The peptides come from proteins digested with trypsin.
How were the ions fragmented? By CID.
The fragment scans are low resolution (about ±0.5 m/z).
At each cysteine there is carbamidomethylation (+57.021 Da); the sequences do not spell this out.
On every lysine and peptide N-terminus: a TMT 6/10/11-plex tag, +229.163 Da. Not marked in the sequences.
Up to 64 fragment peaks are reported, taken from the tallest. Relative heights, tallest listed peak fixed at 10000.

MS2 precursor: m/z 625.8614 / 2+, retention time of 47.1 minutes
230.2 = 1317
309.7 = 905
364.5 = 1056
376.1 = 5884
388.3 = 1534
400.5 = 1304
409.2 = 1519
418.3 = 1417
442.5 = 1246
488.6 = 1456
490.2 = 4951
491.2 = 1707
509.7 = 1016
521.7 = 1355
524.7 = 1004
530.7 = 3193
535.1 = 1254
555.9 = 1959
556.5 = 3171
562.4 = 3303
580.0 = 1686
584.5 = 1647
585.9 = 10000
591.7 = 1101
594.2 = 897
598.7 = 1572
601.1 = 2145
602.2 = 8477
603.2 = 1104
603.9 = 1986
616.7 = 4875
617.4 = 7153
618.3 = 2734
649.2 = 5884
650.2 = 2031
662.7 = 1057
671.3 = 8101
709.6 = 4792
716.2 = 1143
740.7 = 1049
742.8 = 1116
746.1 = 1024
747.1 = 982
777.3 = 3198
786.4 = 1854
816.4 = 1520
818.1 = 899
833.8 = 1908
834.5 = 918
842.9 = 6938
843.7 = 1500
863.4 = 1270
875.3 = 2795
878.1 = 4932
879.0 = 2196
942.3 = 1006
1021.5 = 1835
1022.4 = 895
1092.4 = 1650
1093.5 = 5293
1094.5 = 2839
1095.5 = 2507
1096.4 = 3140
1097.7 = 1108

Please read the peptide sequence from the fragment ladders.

The neutral mass of the precursor (m/z 625.8614, 2+) is 1249.708 Da.

y series (read from the C-terminus; start 19.018, water plus a proton):
y1 376.1: +357.1 = K(+229.16)
y3 602.2: +226.1 = a gap that fits E + P, or L/I + L/I (order open)
y4 716.2: +114.0 = N
y5 863.4: +147.2 = F
Taking the last y ion from MH+ leaves 387.3 = a gap that fits A + S, or G + T, after taking off the terminal +229.16 (order open)

b series, read from the N-terminus, starting from a proton (1.007):
b2 388.3: +387.3 = a gap that fits A + S, or G + T, after taking off the terminal +229.16 (order open)
b3 535.1: +146.8 = F
b4 649.2: +114.1 = N
b5 746.1: +96.9 = P
b6 875.3: +129.2 = E
MH+ - H2O - last b ion: 357.4 = K(+229.16)

From these steps alone: [gap 387.3]FNPEK.

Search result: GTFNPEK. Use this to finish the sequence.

387.3 Da is (+229.16)-GT, whose residues add up to 387.232.
The whole peptide comes to 1249.707 Da, against 1249.708 measured.

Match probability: 0.90
Fragment ions:
- 376.1: y1
- 388.3: b2
- 535.1: b3
- 602.2: y3
- 603.2: y3 13C
- 616.7: p-H2O 2+
- 649.2: b4
- 650.2: b4 13C
- 716.2: y4
- 746.1: b5
- 863.4: y5
- 875.3: b6